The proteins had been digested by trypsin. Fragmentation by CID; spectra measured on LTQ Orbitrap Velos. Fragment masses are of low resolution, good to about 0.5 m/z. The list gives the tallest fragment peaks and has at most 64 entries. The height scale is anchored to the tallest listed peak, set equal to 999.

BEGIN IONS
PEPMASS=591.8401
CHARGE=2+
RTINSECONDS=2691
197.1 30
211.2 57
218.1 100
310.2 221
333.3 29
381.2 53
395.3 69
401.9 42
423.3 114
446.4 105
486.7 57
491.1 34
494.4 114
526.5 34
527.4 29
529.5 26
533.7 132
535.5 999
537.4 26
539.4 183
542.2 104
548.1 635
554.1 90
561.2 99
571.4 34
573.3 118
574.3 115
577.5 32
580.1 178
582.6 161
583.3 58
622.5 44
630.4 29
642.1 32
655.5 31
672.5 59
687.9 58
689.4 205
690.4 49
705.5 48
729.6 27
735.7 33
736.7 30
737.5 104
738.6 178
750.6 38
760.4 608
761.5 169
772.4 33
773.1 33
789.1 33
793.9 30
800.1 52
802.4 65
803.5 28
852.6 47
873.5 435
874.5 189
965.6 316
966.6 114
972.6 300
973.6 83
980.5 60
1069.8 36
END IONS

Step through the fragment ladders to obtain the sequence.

Precursor record: m/z 591.8401 | charge 2+ | neutral mass 1181.666 Da.

y ladder (C-terminus first), start = water + proton (19.018):
y2 218.1: +199.1 = a gap that fits A + K/Q (order open)
y3 333.3: +115.2 = D
y4 446.4: +113.1 = L/I
y5 561.2: +114.8 = D
y6 689.4: +128.2 = K/Q
y7 760.4: +71.0 = A
y8 873.5: +113.1 = L/I
y9 972.6: +99.1 = V
y10 1069.8: +97.2 = P
Final y -> MH+: 112.9 = L/I

b ions read from the N-terminal end; the starting point is a proton (1.007):
b2 211.2: +210.2 = a gap that fits L/I + P (order open)
b3 310.2: +99.0 = V
b4 423.3: +113.1 = L/I
b5 494.4: +71.1 = A
b6 622.5: +128.1 = K/Q
b7 737.5: +115.0 = D
b9 965.6: +228.1 = a gap that fits D + L/I, or E + V, or M + P, or N + N (order open)
Delta (MH+ - H2O - last b): 199.1 = a gap that fits A + K/Q (order open)

What the steps support is LPVLA(K/Q)DLD[199.1 Da]; they leave the rest open. L stands for leucine or isoleucine, which have the same mass.

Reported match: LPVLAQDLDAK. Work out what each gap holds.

AK accounts for the 199.1 gap (calc. 199.132).
The whole peptide comes to 1181.666 Da, against 1181.666 measured.

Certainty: 0.99
Peak identities: 218.1 y2; 333.3 y3; 446.4 y4; 561.2 y5; 689.4 y6; 760.4 y7; 873.5 y8; 972.6 y9; 1069.8 y10; 535.5 y10++; 211.2 b2; 310.2 b3; 423.3 b4; 494.4 b5; 622.5 b6; 737.5 b7; 965.6 b9; 672.5 y6-NH3; 395.3 a4; 690.4 y6 M+1; 761.5 y7 M+1; 874.5 y8 M+1; 966.6 b9 M+1; 973.6 y9 M+1